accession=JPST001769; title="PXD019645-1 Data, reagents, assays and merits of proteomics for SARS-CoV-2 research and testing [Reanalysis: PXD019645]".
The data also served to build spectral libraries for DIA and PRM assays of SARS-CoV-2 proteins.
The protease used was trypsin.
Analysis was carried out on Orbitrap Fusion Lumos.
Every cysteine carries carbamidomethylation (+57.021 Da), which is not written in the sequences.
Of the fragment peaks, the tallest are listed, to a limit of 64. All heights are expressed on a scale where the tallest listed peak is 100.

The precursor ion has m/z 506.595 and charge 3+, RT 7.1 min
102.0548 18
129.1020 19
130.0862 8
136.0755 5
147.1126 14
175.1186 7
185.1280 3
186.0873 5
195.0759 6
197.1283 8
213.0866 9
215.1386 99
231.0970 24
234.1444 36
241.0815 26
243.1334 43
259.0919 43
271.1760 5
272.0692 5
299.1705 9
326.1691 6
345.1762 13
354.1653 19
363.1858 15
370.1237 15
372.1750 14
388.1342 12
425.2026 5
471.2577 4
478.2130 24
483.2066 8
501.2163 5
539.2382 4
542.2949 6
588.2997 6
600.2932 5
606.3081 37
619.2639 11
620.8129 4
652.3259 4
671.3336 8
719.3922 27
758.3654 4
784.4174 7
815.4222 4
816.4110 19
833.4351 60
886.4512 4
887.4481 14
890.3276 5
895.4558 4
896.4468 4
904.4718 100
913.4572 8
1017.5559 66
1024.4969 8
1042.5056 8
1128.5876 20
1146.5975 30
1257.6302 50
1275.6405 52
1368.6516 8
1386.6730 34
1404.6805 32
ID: LEEELANLKDESK
Probability: 99%
Elemental formula: C64H108N16O26; Monoisotopic mass: 1516.7621 Da; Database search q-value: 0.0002; Residues the ladder does not order: none
Fragment annotation:
m/z 904.4718: y8
m/z 215.1386: a2
m/z 1017.5559: y9
m/z 833.4351: y7
m/z 1275.6405: y11
m/z 1257.6302: y11-18
m/z 243.1334: b2
m/z 259.0919: int(EE)
m/z 606.3081: y5
m/z 234.1444: y2
m/z 1386.6730: y12-18
m/z 1404.6805: y12
m/z 1146.5975: y10
m/z 719.3922: y6
m/z 241.0815: int(EE-18)
m/z 231.0970: y4-17(2+)
m/z 478.2130: y4
m/z 1128.5876: y10-18
m/z 129.1020: y1-18
m/z 816.4110: y7-17
m/z 354.1653: b3-18
m/z 102.0548: imm. E
m/z 370.1237: int(EEE-18)
m/z 363.1858: y3
m/z 887.4481: y8-17
m/z 147.1126: y1
m/z 372.1750: b3
m/z 345.1762: y3-18
m/z 388.1342: int(EEE)
m/z 299.1705: int(LAN)
m/z 483.2066: b4-18
m/z 130.0862: y1-17
m/z 588.2997: y5-18
m/z 186.0873: int(AN)
m/z 501.2163: b4
m/z 471.2577: int(NLKD)
m/z 815.4222: y7-18
m/z 185.1280: int(LA)